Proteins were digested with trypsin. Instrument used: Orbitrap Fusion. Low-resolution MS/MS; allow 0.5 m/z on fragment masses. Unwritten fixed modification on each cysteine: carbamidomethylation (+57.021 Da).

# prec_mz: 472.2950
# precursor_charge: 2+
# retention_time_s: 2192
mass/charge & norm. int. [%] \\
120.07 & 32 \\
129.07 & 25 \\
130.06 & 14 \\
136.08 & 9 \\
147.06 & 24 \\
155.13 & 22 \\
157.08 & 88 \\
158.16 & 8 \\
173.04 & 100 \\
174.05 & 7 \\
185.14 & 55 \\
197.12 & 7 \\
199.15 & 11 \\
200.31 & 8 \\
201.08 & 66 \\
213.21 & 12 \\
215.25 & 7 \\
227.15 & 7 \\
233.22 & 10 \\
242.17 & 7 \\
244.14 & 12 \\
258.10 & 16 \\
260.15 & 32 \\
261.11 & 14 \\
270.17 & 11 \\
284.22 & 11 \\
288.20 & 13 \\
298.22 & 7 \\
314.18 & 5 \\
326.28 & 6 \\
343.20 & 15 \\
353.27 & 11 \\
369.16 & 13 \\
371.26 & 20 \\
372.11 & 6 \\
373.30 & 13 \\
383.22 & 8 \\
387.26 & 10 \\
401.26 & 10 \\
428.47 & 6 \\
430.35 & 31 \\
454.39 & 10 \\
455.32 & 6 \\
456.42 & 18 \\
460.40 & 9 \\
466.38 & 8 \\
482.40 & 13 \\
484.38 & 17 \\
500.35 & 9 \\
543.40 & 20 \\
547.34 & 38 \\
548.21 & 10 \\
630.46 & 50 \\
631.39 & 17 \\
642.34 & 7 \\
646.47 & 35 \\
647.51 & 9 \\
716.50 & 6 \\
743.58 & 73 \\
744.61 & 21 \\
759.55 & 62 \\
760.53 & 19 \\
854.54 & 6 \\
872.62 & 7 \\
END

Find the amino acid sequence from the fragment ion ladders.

Precursor (2+) at m/z 472.2950: neutral mass 942.575 Da.

In the y series, reading runs from the C-terminus and begins at water plus a proton (19.018):
y1 147.06: +128.04 = K/Q
y2 260.15: +113.09 = L/I
y3 373.30: +113.15 = L/I
y4 430.35: +57.05 = G
y5 543.40: +113.05 = L/I
y6 630.46: +87.06 = S
y7 743.58: +113.12 = L/I
y8 872.62: +129.04 = E
Interval from the last y ion to the full peptide (MH+): 70.96 = A

b-ion series, N-terminus onward, starting at 1.007 (a proton):
b2 201.08: +200.07 = a gap consistent with A + E, or L/I + S, or T + V
b3 314.18: +113.10 = L/I
b4 401.26: +87.08 = S

Spectrum assigned to AELSLGLLK (calc. 942.575 Da). The ladders do not distinguish L from I or K from Q.

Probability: 0.99
Annotated peaks:
| m/z | ion |
|---|---|
| 129.07 | y1-H2O |
| 147.06 | y1 |
| 173.04 | a2 |
| 201.08 | b2 |
| 242.17 | y2-H2O |
| 260.15 | y2 |
| 314.18 | b3 |
| 373.30 | y3 |
| 383.22 | b4-H2O |
| 401.26 | b4 |
| 430.35 | y4 |
| 543.40 | y5 |
| 630.46 | y6 |
| 631.39 | y6 M+1 |
| 743.58 | y7 |
| 744.61 | y7 M+1 |
| 854.54 | y8-H2O |
| 872.62 | y8 |